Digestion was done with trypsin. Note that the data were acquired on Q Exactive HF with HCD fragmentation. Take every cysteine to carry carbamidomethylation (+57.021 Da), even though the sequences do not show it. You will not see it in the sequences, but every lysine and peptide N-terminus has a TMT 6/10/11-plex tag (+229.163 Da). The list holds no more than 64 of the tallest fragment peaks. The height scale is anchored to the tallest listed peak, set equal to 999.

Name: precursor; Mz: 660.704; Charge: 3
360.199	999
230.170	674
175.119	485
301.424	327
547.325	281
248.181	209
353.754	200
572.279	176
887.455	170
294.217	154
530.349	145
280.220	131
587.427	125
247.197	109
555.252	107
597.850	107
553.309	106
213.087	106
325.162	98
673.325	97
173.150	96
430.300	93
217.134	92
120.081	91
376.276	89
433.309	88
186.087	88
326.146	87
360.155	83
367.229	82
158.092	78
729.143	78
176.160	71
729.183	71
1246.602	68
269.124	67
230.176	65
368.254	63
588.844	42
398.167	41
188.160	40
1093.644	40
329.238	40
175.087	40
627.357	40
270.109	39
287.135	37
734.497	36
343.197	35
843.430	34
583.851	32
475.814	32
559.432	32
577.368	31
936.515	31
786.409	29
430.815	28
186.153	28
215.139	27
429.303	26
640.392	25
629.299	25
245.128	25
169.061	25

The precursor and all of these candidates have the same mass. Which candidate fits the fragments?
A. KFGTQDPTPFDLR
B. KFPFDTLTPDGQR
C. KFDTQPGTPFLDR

B: KFPFDTLTPDGQR. Totals of matched b and y ions: 5 for A, 13 for B and 5 for C.

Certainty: 0.99
Annotated peaks: 360.199 y3; 230.170 tag ion; 175.119 y1; 547.325 b5²⁺; 572.279 y5; 887.455 y8; 294.217 b1²⁺; 587.427 b1; 555.252 y5-NH3; 597.850 b6²⁺; 213.087 int PD; 673.325 y6; 217.134 int FP-CO; 120.081 imm F; 186.087 int GQ; 360.155 int PFD; 158.092 y1-NH3; 1246.602 y11; 588.844 b6-H2O²⁺; 398.167 int PDGQ; 1093.644 b5; 270.109 int PDG; 734.497 b2; 559.432 a1; 786.409 y7; 215.139 int TL; 245.128 int FP